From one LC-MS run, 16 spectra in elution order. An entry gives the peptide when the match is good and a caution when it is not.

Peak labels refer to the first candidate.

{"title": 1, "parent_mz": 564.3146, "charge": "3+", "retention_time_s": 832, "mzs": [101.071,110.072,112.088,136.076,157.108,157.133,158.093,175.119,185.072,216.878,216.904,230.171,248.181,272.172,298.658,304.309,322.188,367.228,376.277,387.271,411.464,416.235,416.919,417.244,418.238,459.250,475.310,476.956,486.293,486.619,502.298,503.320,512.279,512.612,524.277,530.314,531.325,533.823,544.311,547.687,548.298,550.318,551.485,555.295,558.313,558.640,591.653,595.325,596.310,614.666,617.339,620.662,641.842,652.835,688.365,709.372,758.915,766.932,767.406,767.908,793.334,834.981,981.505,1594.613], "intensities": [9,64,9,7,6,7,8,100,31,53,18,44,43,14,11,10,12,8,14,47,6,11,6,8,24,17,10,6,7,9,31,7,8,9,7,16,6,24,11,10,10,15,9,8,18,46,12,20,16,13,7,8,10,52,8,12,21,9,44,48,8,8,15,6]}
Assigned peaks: {"175.119": "y1+", "387.271": "y3+", "502.298": "y4+", "688.365": "y6+", "367.228": "b1+", "595.325": "b6++", "652.835": "b7++", "709.372": "b8++", "758.915": "b9++", "157.108": "y1-H2O+", "158.093": "y1-NH3+", "558.313": "precursor-H2O+++", "558.640": "precursor-NH3+++", "101.071": "imm. Q", "110.072": "imm. H", "112.088": "imm. R-NH3", "230.171": "cleaved tag"}
Proposed sequence: (tmt)-HK(tmt)QEADDIVR plus a sodium ion in place of a proton (+21.982 Da), site not determined
Probability correct: 90%
Protein match: Laminin subunit gamma-1 (Lamc1, F1MAA7)

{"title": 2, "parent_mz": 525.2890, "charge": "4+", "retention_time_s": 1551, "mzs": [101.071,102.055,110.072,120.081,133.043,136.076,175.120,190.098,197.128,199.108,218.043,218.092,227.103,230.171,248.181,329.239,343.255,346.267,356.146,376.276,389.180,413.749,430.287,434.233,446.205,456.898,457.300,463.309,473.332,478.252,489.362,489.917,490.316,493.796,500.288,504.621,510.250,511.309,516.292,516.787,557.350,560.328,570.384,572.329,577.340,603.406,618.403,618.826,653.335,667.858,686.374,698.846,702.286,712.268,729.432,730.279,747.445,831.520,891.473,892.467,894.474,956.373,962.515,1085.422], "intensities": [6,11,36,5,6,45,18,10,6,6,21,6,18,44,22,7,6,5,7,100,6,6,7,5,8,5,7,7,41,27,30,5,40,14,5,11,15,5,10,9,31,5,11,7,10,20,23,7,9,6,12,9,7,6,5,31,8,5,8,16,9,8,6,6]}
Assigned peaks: {"376.276": "y1+", "490.316": "y2+", "603.406": "y3+", "500.288": "y6++", "329.239": "b1+", "457.300": "b2+", "572.329": "b3+", "686.374": "b4+", "962.515": "b6+", "618.826": "b8++", "698.846": "b9++", "510.250": "HC(cam)VI internal", "101.071": "imm. Q", "110.072": "imm. H", "133.043": "imm. C(cam)", "136.076": "imm. Y", "230.171": "cleaved tag"}
Proposed sequence: (tmt)-VQN(deam)NLYHHC(cam)VINK(tmt)
Probability correct: 95%
PTMs: a TMT 6/10/11-plex tag on the N-terminus, deamidation on N3, carbamidomethylation on C9 and a TMT 6/10/11-plex tag on K13
Monoisotopic mass: 2097.1195 Da
Bond coverage: 11 of 12
Protein match: Nucleoporin 160 (Nup160, D3ZBL6)
Residues the ladder does not order: L5-Y6

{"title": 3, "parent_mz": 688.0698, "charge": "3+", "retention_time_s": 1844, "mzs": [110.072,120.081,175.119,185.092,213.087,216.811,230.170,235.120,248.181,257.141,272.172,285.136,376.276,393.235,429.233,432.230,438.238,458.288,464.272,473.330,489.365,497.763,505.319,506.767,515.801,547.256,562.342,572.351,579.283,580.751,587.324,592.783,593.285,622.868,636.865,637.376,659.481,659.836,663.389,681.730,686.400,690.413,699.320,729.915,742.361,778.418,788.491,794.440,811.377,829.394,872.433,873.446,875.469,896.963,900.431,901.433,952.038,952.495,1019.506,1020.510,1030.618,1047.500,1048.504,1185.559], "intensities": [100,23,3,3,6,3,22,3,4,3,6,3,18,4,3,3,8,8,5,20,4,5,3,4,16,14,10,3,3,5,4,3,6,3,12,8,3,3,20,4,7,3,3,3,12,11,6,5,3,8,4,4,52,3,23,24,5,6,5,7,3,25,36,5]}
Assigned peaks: {"376.276": "y1+", "473.330": "y2+", "458.288": "b4++", "515.801": "b5++", "636.865": "b7++", "686.400": "b8++", "729.915": "b9++", "794.440": "b10++", "681.730": "precursor-NH3+++", "230.170": "cleaved tag"}
Proposed sequence: (tmt)-NK(tmt)VDDLEVSEPK(tmt) with an M+2 precursor
Probability correct: 99%
PTMs: a TMT 6/10/11-plex tag on the N-terminus, a TMT 6/10/11-plex tag on K2 and a TMT 6/10/11-plex tag on K12
Monoisotopic mass: 2059.1770 Da
Bond coverage: 7 of 11
Protein match: NAD-dependent protein deacetylase sirtuin-1 (Sirt1, A0A0G2JZ79)
Residues the ladder does not order: N1-D4, L6-E7

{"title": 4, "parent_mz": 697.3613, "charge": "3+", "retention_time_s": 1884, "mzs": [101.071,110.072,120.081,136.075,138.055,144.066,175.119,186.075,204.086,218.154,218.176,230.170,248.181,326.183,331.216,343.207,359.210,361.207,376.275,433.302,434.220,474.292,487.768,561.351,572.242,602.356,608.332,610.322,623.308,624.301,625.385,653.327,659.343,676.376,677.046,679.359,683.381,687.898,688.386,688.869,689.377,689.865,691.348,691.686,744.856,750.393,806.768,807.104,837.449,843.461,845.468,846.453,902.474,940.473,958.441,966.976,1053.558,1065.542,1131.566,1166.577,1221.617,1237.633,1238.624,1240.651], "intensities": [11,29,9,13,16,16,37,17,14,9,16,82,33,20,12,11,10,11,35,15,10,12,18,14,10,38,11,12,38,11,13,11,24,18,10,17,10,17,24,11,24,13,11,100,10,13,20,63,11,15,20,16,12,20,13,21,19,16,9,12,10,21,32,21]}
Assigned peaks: -
Proposed sequence: unknown

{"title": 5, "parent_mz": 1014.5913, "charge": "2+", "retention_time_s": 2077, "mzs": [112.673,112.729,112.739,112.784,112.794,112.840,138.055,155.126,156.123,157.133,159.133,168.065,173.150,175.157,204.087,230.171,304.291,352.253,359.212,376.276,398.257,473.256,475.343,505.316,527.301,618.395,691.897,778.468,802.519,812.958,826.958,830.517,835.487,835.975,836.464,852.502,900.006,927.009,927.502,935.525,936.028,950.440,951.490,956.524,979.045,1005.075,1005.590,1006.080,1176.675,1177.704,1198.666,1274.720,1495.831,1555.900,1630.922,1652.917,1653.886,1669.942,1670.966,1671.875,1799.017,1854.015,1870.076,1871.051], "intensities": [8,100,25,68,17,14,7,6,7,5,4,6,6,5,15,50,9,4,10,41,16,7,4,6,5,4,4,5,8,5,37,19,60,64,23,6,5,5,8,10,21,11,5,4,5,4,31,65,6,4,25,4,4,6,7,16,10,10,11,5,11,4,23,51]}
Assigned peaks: {"376.276": "y1+", "527.301": "y2+", "1198.666": "y8+", "1555.900": "y9+", "778.468": "y9++", "1669.942": "y10+", "835.487": "y10++", "359.212": "b1+", "473.256": "b2+", "830.517": "b3+", "1652.917": "b10+", "826.958": "b10++", "802.519": "a3+", "1005.590": "precursor-H2O++", "1006.080": "precursor-NH3++", "230.171": "cleaved tag"}
Proposed sequence: (tmt)-ENK(tmt)PYALNLEK(tmt) with a sodium ion in place of a proton (+21.982 Da); the site is not settled
Probability correct: 90%

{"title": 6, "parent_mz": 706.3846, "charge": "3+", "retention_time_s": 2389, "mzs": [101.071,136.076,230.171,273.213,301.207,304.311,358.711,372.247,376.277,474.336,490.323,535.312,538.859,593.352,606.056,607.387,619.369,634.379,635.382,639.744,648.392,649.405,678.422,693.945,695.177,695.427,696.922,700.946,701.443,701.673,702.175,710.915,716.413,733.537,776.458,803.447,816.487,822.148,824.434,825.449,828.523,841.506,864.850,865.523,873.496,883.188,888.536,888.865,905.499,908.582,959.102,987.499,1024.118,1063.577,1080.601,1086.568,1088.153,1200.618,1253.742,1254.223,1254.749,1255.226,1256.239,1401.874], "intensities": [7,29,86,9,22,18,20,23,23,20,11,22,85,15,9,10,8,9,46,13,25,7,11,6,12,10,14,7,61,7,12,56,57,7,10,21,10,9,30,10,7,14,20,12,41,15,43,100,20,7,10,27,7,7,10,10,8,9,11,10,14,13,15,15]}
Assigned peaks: {"376.277": "y1+", "490.323": "y2+", "619.369": "y3+", "716.413": "y4+", "358.711": "y4++", "803.447": "y5+", "593.352": "b3+", "824.434": "b6+", "987.499": "b7+", "1086.568": "b8+", "1200.618": "b9+", "136.076": "imm. Y", "230.171": "cleaved tag"}
Proposed sequence: (tmt)-VTYSSGYVNLSPENK(tmt) with an M+1 precursor
Probability correct: 99%
PTMs: a TMT 6/10/11-plex tag on the N-terminus and a TMT 6/10/11-plex tag on K15
Monoisotopic mass: 2115.1254 Da
Bond coverage: 10 of 14
Protein match: Complement C5 (C5, P08650)
Residues the ladder does not order: V1-Y3, S4-G6

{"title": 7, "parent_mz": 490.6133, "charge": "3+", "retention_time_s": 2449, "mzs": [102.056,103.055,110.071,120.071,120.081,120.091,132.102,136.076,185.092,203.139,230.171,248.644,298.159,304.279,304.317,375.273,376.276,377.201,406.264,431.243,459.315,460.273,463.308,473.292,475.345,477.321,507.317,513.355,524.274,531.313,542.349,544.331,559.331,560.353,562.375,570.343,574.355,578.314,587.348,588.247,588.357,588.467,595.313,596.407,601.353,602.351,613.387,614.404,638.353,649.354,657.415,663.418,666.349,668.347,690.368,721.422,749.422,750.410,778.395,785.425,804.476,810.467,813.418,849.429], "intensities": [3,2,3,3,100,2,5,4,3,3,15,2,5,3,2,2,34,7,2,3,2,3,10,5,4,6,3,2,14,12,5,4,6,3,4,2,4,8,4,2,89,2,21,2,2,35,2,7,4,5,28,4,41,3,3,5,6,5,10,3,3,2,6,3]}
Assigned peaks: {"376.276": "y1+", "477.321": "y2+", "560.353": "y3+", "657.415": "y4+", "804.476": "y5+", "377.201": "b1+", "524.274": "b2+", "595.313": "b3+", "666.349": "b4+", "813.418": "b5+", "459.315": "y2-H2O+", "542.349": "y3-H2O+", "460.273": "b2-CH4SO+", "531.313": "b3-CH4SO+", "602.351": "b4-CH4SO+", "749.422": "b5-CH4SO+", "638.353": "a4+", "785.425": "a5+", "185.092": "T(-h2o)T internal", "120.081": "imm. F", "230.171": "cleaved tag"}
Proposed sequence: (tmt)-M(ox)FAAFPT(-h2o)TK(tmt)
Probability correct: 80%
Could also be: (tmt)-M(ox)FAAFPTT(-h2o)K(tmt) - 10%
The site of the modification is ambiguous.

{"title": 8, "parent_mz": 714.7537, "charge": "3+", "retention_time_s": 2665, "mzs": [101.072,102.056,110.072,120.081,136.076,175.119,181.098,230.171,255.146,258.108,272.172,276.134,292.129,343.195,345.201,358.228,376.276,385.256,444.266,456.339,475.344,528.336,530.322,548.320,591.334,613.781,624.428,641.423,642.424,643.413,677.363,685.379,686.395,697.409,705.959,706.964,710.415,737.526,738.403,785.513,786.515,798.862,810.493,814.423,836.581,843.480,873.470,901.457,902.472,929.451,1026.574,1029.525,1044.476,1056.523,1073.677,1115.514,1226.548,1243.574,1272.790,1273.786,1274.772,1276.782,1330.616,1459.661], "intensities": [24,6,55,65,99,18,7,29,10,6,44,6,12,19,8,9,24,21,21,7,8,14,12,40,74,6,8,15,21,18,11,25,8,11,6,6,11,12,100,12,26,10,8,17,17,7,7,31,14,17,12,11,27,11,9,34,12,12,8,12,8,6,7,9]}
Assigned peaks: {"175.119": "y1+", "677.363": "y5+", "1056.523": "y8+", "456.339": "b2+", "624.428": "b4+", "836.581": "b6+", "101.072": "imm. Q", "102.056": "imm. E", "110.072": "imm. H", "136.076": "imm. Y", "230.171": "cleaved tag"}
Proposed sequence: (tmt)-LLPAIVHINHQPYLER
Probability correct: 60%
Could also be: another sequence or form - 40%

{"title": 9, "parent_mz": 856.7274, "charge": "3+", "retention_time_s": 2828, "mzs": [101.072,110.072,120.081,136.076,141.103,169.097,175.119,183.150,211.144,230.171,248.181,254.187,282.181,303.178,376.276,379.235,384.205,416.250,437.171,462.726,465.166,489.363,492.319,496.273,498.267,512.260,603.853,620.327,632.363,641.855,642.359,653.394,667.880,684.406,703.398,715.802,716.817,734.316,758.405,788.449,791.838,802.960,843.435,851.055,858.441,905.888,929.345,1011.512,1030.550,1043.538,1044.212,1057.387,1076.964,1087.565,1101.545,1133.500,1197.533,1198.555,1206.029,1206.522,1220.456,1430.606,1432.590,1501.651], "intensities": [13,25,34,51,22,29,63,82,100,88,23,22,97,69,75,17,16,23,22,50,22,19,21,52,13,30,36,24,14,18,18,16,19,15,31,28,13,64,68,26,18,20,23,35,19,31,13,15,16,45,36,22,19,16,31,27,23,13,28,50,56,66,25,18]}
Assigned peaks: -
Proposed sequence: no confident match

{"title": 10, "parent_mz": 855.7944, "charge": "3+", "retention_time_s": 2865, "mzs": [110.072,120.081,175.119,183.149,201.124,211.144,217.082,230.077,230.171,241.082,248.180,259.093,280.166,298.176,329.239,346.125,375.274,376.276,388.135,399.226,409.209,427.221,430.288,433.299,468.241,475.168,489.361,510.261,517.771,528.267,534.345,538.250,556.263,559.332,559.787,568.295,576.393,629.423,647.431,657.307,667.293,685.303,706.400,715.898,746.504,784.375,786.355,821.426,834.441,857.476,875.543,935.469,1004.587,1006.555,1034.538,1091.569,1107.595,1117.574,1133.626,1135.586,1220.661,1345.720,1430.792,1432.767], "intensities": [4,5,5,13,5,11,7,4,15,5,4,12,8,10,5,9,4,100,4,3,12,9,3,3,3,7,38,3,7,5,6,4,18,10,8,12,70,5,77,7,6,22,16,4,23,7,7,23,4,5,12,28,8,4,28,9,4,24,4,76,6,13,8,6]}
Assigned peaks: {"376.276": "y1+", "489.361": "y2+", "576.393": "y3+", "647.431": "y4+", "746.504": "y5+", "875.543": "y6+", "1004.587": "y7+", "1133.626": "y8+", "1220.661": "y9+", "1430.792": "y11+", "715.898": "y11++", "329.239": "b1+", "430.288": "b2+", "559.332": "b3+", "706.400": "b4+", "821.426": "b5+", "935.469": "b6+", "1034.538": "b7+", "1135.586": "b8+", "1345.720": "b10+", "1432.767": "b11+", "629.423": "y4-H2O+", "1117.574": "b8-H2O+", "1107.595": "a8+", "183.149": "PL-CO internal", "201.124": "VT internal", "211.144": "PL internal", "217.082": "SE internal", "230.077": "N(deam)N internal", "241.082": "EE-H2O internal", "259.093": "EE internal", "280.166": "VTP-H2O internal", "298.176": "VTP internal", "346.125": "SEE internal", "388.135": "EEE internal", "399.226": "TPLS internal", "427.221": "PLSE internal", "475.168": "SEEE internal", "556.263": "PLSEE internal", "685.303": "PLSEEE internal", "120.081": "imm. F", "230.171": "cleaved tag"}
Proposed sequence: (tmt)-VTEFN(deam)NVTPLSEEEVASIK(tmt)
Probability correct: 98%
PTMs: a TMT 6/10/11-plex tag on the N-terminus, deamidation on N5 and a TMT 6/10/11-plex tag on K19
Monoisotopic mass: 2564.3627 Da
Bond coverage: 17 of 18
Protein match: Microtubule-associated protein 4 (Map4, Q5M7W5)
Residues the ladder does not order: P9-L10

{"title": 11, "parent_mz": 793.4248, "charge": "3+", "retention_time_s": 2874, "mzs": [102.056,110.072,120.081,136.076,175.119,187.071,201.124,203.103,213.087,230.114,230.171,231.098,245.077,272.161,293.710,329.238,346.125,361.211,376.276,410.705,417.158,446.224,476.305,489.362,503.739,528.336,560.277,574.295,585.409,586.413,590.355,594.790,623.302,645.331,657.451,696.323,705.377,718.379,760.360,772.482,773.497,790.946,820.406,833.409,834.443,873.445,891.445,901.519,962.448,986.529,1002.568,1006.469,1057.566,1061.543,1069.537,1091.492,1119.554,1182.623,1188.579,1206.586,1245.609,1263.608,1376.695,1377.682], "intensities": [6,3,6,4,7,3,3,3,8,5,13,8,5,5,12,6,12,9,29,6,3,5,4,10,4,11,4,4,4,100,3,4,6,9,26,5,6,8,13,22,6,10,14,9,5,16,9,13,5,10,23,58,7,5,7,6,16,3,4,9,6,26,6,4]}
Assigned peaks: {"376.276": "y1+", "489.362": "y2+", "586.413": "y3+", "293.710": "y3++", "657.451": "y4+", "772.482": "y5+", "901.519": "y6+", "1002.568": "y7+", "329.238": "b1+", "476.305": "b2+", "590.355": "b3+", "705.377": "b4+", "820.406": "b5+", "891.445": "b6+", "1006.469": "b7+", "1119.554": "b8+", "1206.586": "b9+", "1263.608": "b10+", "1376.695": "b11+", "1188.579": "b9-H2O+", "1245.609": "b10-H2O+", "187.071": "DA internal", "201.124": "LS internal", "203.103": "TE-CO internal", "213.087": "TE-H2O internal", "231.098": "TE internal", "245.077": "ED internal", "272.161": "GIT internal", "346.125": "TED internal", "102.056": "imm. E", "120.081": "imm. F", "230.171": "cleaved tag"}
Proposed sequence: (tmt)-VFNN(deam)DADLSGITEDAPLK(tmt)
Probability correct: 85%
Could also be: (tmt)-VFN(deam)NDADLSGITEDAPLK(tmt) - 10%
The site of the modification is ambiguous.
PTMs: a TMT 6/10/11-plex tag on the N-terminus, deamidation on N4 and a TMT 6/10/11-plex tag on K18
Monoisotopic mass: 2377.2419 Da
Bond coverage: 17 of 17
Protein match: Alpha-1-antiproteinase (Serpina1, P17475)
Residues the ladder does not order: none

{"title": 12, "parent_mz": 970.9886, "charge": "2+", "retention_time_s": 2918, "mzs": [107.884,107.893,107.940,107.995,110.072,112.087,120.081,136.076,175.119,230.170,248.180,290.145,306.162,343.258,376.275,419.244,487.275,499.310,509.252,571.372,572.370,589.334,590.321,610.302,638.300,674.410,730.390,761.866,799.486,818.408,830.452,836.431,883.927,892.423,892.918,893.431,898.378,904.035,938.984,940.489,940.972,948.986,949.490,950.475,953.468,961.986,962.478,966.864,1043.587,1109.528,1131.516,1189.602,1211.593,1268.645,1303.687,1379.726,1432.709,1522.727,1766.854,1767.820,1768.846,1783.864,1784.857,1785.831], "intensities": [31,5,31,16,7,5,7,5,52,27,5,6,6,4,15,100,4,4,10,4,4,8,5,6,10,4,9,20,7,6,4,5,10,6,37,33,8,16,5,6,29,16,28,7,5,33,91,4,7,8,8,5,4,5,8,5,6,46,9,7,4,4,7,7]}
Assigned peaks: {"175.119": "y1+", "306.162": "y2+", "419.244": "y3+", "730.390": "y6+", "1043.587": "y9+", "1303.687": "y11+", "1432.709": "y12+", "509.252": "b3+", "638.300": "b4+", "898.378": "b6+", "1211.593": "b9+", "1522.727": "b12+", "1766.854": "b14+", "610.302": "a4+", "961.986": "precursor-H2O++", "962.478": "precursor-NH3++", "112.087": "imm. R-NH3", "230.170": "cleaved tag"}
Proposed sequence: (tmt)-GAEEMETVIPVDIMR and a sodium ion in place of a proton (+21.982 Da), position not fixed by the fragments
Probability correct: 90%
Protein match: Parkinson disease protein 7 homolog (Park7, O88767)

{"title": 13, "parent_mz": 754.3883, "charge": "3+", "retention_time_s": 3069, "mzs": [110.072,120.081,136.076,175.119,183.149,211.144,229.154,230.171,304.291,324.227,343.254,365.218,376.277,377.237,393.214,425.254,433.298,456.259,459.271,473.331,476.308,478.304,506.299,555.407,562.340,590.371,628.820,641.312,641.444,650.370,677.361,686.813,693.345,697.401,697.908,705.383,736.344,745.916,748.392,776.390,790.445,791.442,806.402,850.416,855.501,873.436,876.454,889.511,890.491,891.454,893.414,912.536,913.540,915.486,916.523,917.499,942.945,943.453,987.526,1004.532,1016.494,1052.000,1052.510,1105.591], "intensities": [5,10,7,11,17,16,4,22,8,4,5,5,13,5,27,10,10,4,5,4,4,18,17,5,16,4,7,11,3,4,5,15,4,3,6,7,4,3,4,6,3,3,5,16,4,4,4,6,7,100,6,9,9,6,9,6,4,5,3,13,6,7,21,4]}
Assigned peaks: {"376.277": "y1+", "433.298": "y2+", "562.340": "y3+", "677.361": "y4+", "790.445": "y5+", "889.511": "y6+", "628.820": "y9++", "693.345": "y10++", "806.402": "y12++", "893.414": "y14++", "942.945": "y15++", "377.237": "b1+", "476.308": "b2+", "650.370": "b4+", "876.454": "b6+", "748.392": "precursor-H2O+++", "120.081": "imm. F", "230.171": "cleaved tag", "791.442": "y5+ 13C", "943.453": "y15++ 13C"}
Proposed sequence: (tmt)-FVSSPEEVMDVIDEGK(tmt) with a sodium ion in place of a proton (+21.982 Da); the site is not settled
Probability correct: 90%
Protein match: Kinesin heavy chain isoform 5C (Kif5c, P56536)

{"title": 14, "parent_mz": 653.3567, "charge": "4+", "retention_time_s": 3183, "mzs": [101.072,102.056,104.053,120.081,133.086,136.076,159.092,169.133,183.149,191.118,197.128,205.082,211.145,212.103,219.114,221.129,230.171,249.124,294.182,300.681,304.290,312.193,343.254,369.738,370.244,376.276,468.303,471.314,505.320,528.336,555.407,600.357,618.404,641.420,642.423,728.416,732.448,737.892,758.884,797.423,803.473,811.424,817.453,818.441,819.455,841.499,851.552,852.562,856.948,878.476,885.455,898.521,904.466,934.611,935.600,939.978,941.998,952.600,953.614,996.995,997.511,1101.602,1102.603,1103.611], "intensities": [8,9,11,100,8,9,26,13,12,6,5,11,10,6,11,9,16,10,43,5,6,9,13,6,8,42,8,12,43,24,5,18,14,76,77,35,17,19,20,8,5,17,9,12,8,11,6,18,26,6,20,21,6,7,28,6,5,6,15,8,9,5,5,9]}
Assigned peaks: {"376.276": "y1+", "505.320": "y2+", "618.404": "y3+", "732.448": "y4+", "758.884": "y10++", "856.948": "y12++", "885.455": "y13++", "941.998": "y14++", "343.254": "b1+", "471.314": "b2+", "600.357": "b3+", "728.416": "b4+", "841.499": "b5+", "898.521": "b6+", "997.511": "y15-NH3++", "169.133": "PV-CO internal", "197.128": "PV internal", "101.072": "imm. Q", "102.056": "imm. E", "120.081": "imm. F", "159.092": "imm. W", "230.171": "cleaved tag"}
Proposed sequence: (tmt)-LQEQLGPVTQEFWANLEK(tmt) + a sodium ion in place of a proton (+21.982 Da) (site open)
Probability correct: 90%
Protein match: Apolipoprotein A-I (Apoa1, P04639)

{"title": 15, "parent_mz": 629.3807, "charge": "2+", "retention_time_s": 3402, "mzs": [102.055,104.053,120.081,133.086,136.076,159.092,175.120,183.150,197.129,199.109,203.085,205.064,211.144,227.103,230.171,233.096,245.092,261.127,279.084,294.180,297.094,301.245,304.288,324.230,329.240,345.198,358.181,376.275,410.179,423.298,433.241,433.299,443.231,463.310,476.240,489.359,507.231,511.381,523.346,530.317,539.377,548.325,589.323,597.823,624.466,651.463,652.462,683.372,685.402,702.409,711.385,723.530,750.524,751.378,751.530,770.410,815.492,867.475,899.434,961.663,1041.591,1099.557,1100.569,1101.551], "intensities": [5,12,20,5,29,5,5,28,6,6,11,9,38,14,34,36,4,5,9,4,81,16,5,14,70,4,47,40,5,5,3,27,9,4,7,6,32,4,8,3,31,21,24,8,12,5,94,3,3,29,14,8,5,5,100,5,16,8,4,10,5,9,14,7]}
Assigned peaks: {"297.094": "y2+", "410.179": "y3+", "507.231": "y4+", "329.240": "b1+", "539.377": "b3+", "652.462": "b4+", "751.530": "b5+", "961.663": "b7+", "233.096": "y2-CH4SO+", "279.084": "y2-H2O+", "443.231": "y4-CH4SO+", "301.245": "a1+", "511.381": "a3+", "624.466": "a4+", "723.530": "a5+", "183.150": "PI-CO internal", "197.129": "VP internal", "211.144": "PI internal", "261.127": "IM(ox) internal", "324.230": "PII internal", "358.181": "PIM(ox) internal", "423.298": "PIIV internal", "104.053": "imm. M", "230.171": "cleaved tag"}
Proposed sequence: (tmt)-VPIIVPIM(ox)M
Probability correct: 85%
Could also be: (tmt)-VPIIVPIMM(ox) - 10%
The site of the modification is ambiguous.
PTMs: a TMT 6/10/11-plex tag on the N-terminus and oxidation on M8
Monoisotopic mass: 1256.7439 Da
Bond coverage: 6 of 8
Residues the ladder does not order: P2-I3, M8-M9

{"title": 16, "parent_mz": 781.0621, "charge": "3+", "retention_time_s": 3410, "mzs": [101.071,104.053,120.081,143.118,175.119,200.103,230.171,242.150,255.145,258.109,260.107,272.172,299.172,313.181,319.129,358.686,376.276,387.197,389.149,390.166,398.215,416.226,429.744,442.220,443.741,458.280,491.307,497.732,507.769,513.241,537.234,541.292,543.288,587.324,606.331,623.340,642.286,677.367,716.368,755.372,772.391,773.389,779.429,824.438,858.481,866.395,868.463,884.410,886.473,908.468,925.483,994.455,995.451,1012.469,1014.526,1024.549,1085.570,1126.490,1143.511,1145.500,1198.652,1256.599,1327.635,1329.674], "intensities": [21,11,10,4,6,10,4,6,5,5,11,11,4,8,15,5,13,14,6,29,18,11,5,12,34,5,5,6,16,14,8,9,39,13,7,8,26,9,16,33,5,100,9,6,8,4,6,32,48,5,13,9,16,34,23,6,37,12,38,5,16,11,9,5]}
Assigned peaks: -
Proposed sequence: unassigned

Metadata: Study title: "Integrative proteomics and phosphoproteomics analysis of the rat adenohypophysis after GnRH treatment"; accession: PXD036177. The sample was taken from Rattus norvegicus. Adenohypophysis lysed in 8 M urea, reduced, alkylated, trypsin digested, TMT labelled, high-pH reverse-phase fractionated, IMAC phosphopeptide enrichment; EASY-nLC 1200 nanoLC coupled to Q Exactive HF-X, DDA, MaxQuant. Sample details: material: adenohypophysis; multiplexed conditions: negative control and GnRH (gonadorelin) treated. The proteins had been digested by trypsin. Fragmented by HCD.